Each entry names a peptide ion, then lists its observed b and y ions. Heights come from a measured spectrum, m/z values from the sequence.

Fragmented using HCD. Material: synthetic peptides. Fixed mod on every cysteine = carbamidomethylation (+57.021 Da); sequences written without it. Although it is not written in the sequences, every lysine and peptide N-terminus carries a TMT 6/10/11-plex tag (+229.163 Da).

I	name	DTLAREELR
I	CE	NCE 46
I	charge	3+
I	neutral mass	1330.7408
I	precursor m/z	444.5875
m/z (Th)      height (%)    label
175.12        100           y1
288.20        73            y2
345.20        84            b1
351.70        2             y5 2+
387.22        5             y6 2+
393.74        16            b5 2+
417.25        19            y3
443.76        3             y7 2+
446.24        97            b2
494.28        9             y8 2+
522.78        5             b7 2+
546.29        23            y4
559.33        35            b3
630.37        14            b4
786.47        1             b5
$$$$

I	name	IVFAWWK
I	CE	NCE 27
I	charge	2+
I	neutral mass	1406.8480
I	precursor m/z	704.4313
m/z (Th)      height (%)    label
343.25        100           b1
376.28        43            y1
442.32        77            b2
562.36        53            y2
589.39        37            b3
660.43        56            b4
748.43        54            y3
819.47        35            y4
846.51        34            b5
966.54        51            y5
1032.59       14            b6
1065.61       52            y6
$$$$

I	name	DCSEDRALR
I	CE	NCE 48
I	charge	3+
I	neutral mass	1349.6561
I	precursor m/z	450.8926
m/z (Th)      height (%)    label
175.12        100           y1
258.17        33            y4 2+
288.20        19            y2
315.69        16            y5 2+
345.20        52            b1
359.24        43            y3
380.21        3             y6 2+
423.73        4             y7 2+
496.72        13            b6 2+
503.74        10            y8 2+
505.23        26            b2
592.26        16            b3
721.30        7             b4
836.33        10            b5
$$$$

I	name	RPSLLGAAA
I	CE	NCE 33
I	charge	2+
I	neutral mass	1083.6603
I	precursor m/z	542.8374
m/z (Th)      height (%)    label
161.09        27            y2
232.13        2             y3
289.15        2             y4
342.22        4             b4 2+
386.27        9             b1
398.77        11            b5 2+
402.23        2             y5
427.28        21            b6 2+
462.80        87            b7 2+
498.31        100           b8 2+
683.44        3             b4
699.40        3             y8
796.52        6             b5
853.55        8             b6
924.58        14            b7
995.62        1             b8
$$$$

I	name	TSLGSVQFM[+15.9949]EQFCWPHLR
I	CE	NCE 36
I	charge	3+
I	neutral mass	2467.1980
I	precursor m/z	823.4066
m/z (Th)      height (%)    label
175.12        22            y1
213.13        1             y3 2+
261.66        2             y4 2+
288.20        10            y2
331.22        4             b1
418.25        10            b2
425.26        9             y3
522.31        86            y4
531.33        17            b3
588.36        30            b4
675.39        100           b5
708.39        28            y5
774.46        59            b6
868.42        39            y6
902.51        88            b7
1015.49       45            y7
1049.58       24            b8
1143.55       22            y8
1196.62       4             b9
1272.59       25            y9
1325.66       3             b10
1419.63       2             y10
$$$$

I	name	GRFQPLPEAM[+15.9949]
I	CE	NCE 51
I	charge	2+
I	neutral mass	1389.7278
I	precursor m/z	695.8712
m/z (Th)      height (%)    label
166.05        47            y1
237.09        11            y2
287.19        19            b1
408.24        46            b5 2+
443.29        33            b2
464.78        13            b6 2+
513.31        4             b7 2+
590.36        100           b3
718.42        23            b4
815.47        10            b5
928.56        3             b6
$$$$

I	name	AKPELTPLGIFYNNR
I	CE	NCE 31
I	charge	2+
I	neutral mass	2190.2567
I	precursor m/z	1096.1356
m/z (Th)      height (%)    label
175.12        14            y1
289.16        4             y2
301.21        17            b1
403.20        5             y3
566.27        6             y4
654.92        3             b8 2+
658.47        100           b2
683.43        15            b9 2+
713.34        9             y5
739.97        16            b10 2+
813.51        11            b11 2+
826.42        2             y6
883.44        6             y7
884.56        15            b4
895.04        3             b12 2+
946.04        23            y14 2+
952.06        2             b13 2+
997.64        12            b5
1009.08       4             b14 2+
1093.58       23            y9
1098.69       19            b6
1194.63       9             y10
1307.71       6             y11
1365.85       2             b9
1436.75       1             y12
1478.93       3             b10
1533.81       21            y13
$$$$

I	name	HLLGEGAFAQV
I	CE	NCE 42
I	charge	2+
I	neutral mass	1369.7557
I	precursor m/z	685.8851
m/z (Th)      height (%)    label
118.09        5             y1
246.14        6             y2
317.18        1             y3
367.23        70            b1
390.23        21            b5 2+
418.75        100           b6 2+
454.26        11            b7 2+
480.31        58            b2
593.40        37            b3
650.42        10            b4
779.46        11            b5
836.48        27            b6
907.52        26            b7
1054.59       5             b8
$$$$

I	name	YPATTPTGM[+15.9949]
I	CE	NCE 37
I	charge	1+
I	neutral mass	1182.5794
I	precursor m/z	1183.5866
m/z (Th)      height (%)    label
166.05        5             y1
223.07        8             y2
324.12        5             y3
393.23        100           b1
421.18        24            y4
490.29        14            b2
522.22        3             y5
561.32        34            b3
662.37        42            b4
763.42        20            b5
961.52        4             b7
$$$$

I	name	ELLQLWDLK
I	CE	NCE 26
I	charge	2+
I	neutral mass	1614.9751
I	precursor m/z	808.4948
m/z (Th)      height (%)    label
359.21        27            b1
376.28        32            y1
472.30        26            b2
489.36        100           y2
585.38        46            b3
604.39        31            y3
713.44        43            b4
790.47        54            y4
826.52        54            b5
903.55        38            y5
1012.60       18            b6
1031.61       35            y6
1127.63       85            b7
1144.69       22            y7
1240.71       20            b8
1257.78       20            y8
$$$$

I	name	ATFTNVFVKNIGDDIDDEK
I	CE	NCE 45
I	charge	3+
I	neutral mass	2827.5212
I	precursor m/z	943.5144
m/z (Th)      height (%)    label
301.21        73            b1
376.28        49            y1
402.26        61            b2
505.32        72            y2
549.32        39            b3
620.35        37            y3
650.37        39            b4
733.94        7             b9 2+
735.37        14            y4
764.41        100           b5
790.96        6             b10 2+
848.46        19            y5
863.48        55            b6
933.53        2             b13 2+
963.48        13            y6
1010.55       33            b7
1078.51       3             y7
1109.62       11            b8
1135.53       12            y8
1248.62       4             y9
1362.66       3             y10
$$$$

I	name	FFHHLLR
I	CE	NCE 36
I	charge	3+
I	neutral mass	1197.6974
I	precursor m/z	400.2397
m/z (Th)      height (%)    label
175.12        63            y1
269.68        43            y4 2+
288.20        33            y2
338.21        4             y5 2+
377.24        100           b1
399.72        4             b4 2+
401.29        78            y3
524.31        78            b2
538.35        43            y4
661.37        29            b3
675.40        6             y5
822.47        2             y6
$$$$

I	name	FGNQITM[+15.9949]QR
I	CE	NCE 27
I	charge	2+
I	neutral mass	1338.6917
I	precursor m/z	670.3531
m/z (Th)      height (%)    label
175.12        99            y1
303.18        25            y2
377.24        100           b1
434.26        20            b2
450.21        7             y3
548.30        24            b3
551.26        22            y4
664.34        17            y5
676.36        48            b4
789.45        57            b5
792.40        7             y6
890.49        35            b6
906.45        6             y7
963.47        26            y8
1037.53       12            b7
1165.59       16            b8
$$$$

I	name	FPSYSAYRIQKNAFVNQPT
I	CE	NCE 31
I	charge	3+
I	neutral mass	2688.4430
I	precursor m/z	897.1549
m/z (Th)      height (%)    label
120.07        8             y1
217.12        100           y2
345.18        4             y3
377.24        79            b1
459.22        4             y4
474.29        2             b2
601.31        8             b8 2+
657.86        2             b9 2+
721.89        2             b10 2+
724.39        4             b4
811.42        4             b5
822.97        2             y12 2+
882.46        13            b6
900.51        4             b11 2+
957.54        6             b12 2+
993.05        11            b13 2+
1066.59       19            b14 2+
1108.59       6             y17 2+
1116.12       15            b15 2+
1157.11       40            y18 2+
1173.14       32            b16 2+
1237.17       32            b17 2+
$$$$